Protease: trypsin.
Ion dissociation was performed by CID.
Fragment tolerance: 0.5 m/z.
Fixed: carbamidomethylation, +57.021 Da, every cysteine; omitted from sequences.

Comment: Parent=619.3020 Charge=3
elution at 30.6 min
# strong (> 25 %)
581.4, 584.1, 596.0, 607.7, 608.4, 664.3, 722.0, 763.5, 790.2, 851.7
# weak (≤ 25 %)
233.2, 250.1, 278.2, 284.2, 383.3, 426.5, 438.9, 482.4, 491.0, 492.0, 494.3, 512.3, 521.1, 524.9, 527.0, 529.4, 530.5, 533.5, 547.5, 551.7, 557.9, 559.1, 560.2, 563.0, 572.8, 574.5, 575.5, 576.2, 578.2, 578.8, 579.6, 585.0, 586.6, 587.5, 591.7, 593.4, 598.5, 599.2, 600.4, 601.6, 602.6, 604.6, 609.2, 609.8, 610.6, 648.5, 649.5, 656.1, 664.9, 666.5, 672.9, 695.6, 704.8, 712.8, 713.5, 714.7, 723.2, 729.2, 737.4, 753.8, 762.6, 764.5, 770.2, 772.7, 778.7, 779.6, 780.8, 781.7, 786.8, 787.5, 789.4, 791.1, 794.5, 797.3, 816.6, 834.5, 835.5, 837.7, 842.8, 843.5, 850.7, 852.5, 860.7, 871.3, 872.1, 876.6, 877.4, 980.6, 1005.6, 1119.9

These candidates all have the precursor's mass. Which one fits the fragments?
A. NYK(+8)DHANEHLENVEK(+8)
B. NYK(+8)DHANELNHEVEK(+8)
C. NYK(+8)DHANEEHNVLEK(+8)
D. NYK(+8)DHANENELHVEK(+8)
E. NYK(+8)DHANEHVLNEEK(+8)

B

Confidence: 99%
Marked peaks:
y13++ 790.2
b14++ 851.7
y12++ 722.0
y14+++ 581.4
y10++ 596.0
y6 763.5
b14-H2O++ or b14-NH3++ 842.8
b6 or b12++ 737.4
y13+++ 527.0
b10++ 604.6
a2 250.1
b9++ 547.5
y4 512.3
y5 649.5
b13++ 786.8
y7 876.6
b4 529.4
y3 383.3
y8 1005.6
b2 278.2
y6 13C 764.5
b8 980.6
y2 284.2